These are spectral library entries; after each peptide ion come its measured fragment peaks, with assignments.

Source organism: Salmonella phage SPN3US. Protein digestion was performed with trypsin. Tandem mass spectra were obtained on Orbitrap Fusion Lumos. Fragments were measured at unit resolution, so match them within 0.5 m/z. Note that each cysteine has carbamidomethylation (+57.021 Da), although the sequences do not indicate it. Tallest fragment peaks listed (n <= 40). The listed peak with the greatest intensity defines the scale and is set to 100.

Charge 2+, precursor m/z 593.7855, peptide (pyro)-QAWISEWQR
110.2 13
120.2 16
129.2 8
136.1 7
159.2 28 imm W
166.2 8 b2-NH3
173.2 9
175.1 26 y1
183.2 10 b2
187.2 17
194.2 9
201.3 8
271.3 8
272.3 16
313.2 7
324.1 9
341.1 26 a3
345.3 8
369.2 27 b3
396.7 7
420.2 16
426.3 9
454.3 17 a4
458.0 8
476.3 12
482.3 7 b4
489.3 19 y3
524.4 16
533.3 7
541.4 17
591.3 23
618.3 15 y4
655.4 8
704.4 22
705.3 100 y5
706.3 7 y5 isotope
777.4 8
818.4 18 y6
830.5 11
987.5 7 y7-NH3
Confidence: secure, 99%